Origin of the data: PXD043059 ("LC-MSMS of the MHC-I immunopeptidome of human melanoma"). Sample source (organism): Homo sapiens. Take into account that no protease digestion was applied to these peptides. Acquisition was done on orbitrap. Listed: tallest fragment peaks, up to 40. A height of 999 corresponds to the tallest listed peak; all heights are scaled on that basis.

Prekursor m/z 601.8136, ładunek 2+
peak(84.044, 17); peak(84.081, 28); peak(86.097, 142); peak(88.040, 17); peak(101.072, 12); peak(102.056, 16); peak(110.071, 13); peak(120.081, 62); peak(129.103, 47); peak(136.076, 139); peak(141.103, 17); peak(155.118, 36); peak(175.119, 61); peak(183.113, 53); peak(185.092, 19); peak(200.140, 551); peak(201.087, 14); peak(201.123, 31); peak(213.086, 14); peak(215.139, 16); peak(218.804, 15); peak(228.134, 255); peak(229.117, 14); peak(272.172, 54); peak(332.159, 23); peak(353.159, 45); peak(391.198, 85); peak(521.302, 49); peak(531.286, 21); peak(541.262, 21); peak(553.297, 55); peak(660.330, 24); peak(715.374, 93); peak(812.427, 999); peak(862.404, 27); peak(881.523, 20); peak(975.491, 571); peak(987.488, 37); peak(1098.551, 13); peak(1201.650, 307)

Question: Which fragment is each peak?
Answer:
- Imm-Q-NH3, 84.04
- Imm-L/I, 86.10
- Imm-D, 88.04
- Imm-Q, 101.07
- Imm-Y, 136.08
- y1, 175.12
- internal-PD-CO, 185.09
- a2, 200.14
- internal-PD, 213.09
- b2, 228.13
- y2, 272.17
- b3, 391.20
- internal-PDSQI, 541.26
- y6, 715.37
- y7, 812.43
- y8, 975.49

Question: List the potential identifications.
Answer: NIYPDSQIPR
Probability correct: 0.95